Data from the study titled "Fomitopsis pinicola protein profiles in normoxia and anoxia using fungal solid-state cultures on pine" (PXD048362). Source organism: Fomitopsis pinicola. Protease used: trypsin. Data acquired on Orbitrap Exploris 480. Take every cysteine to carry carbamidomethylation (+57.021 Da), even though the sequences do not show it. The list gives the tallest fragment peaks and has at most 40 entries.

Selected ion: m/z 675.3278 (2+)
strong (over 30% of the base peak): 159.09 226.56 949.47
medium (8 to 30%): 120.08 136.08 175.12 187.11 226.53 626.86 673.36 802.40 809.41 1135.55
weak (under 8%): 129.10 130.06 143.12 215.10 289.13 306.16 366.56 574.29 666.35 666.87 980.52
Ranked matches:
1. DVWFEVNGEVR (high, 99%)
Modifications: none
Theoretical neutral mass: 1348.6412 Da
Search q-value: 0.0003
Neutral mass: 1348.641 Da
Order not shown by the fragments: D1-V2, N7-V10
Peak identities: immonium F at 120.08, immonium W at 159.09, y(1) at 175.12, a(2) at 187.11, b(2) at 215.10, y(5) at 574.29, y(6) at 673.36, y(7) at 802.40, y(8) at 949.47, y(9) at 1135.55